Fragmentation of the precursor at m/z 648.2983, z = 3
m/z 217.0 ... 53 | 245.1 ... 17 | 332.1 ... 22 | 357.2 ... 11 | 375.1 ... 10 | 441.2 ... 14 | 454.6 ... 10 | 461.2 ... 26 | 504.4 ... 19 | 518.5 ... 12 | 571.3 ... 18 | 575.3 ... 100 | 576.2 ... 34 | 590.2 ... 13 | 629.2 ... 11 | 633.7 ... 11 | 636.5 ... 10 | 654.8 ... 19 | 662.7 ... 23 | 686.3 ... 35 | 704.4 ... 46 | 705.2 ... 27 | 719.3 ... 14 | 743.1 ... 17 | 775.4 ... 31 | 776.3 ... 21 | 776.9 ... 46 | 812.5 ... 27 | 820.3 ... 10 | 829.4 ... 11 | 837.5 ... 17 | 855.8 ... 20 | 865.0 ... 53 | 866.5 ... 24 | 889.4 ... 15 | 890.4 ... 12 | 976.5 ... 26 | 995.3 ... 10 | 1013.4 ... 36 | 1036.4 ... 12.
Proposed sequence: MTNKDEFTSNAEAEVTR
Est. probability: 99%
PTMs: none | Chemical formula: C79H127N23O32S | Calculated monoisotopic mass: 1941.8738 Da | Mass error: -0.4 ppm | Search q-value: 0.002 | Species: Arabidopsis thaliana | Precursor neutral mass: 1941.873 Da | Specificity: one end was not made by the enzyme | Order not shown by the fragments: M1-T2, N3-D5, V15-R17
What each peak is: 575.3 = y5, 704.4 = y6, 576.2 = y5 13C, 775.4 = y7, 705.2 = y6 13C, 976.5 = y9, 866.5 = b7, 855.8 = y15^2+, 504.4 = y4, 889.4 = y8, 719.3 = b6, 590.2 = b5, 357.2 = y3-H2O, 375.1 = y3

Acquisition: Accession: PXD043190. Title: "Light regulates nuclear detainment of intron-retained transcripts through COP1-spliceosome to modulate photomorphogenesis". The sample was taken from Arabidopsis thaliana. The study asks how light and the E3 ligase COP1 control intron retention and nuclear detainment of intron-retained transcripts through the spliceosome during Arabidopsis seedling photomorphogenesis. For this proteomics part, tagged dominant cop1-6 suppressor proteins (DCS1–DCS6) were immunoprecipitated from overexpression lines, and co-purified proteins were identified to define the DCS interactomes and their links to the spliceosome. Conditions of this sample: genotype: DCS6 overexpression (YFP tag); treatment: immunoprecipitation bait DCS6 (YFP tag). The sample was digested using trypsin. Fragmentation by HCD; spectra measured on Orbitrap Fusion. Fragment tolerance: 0.5 m/z.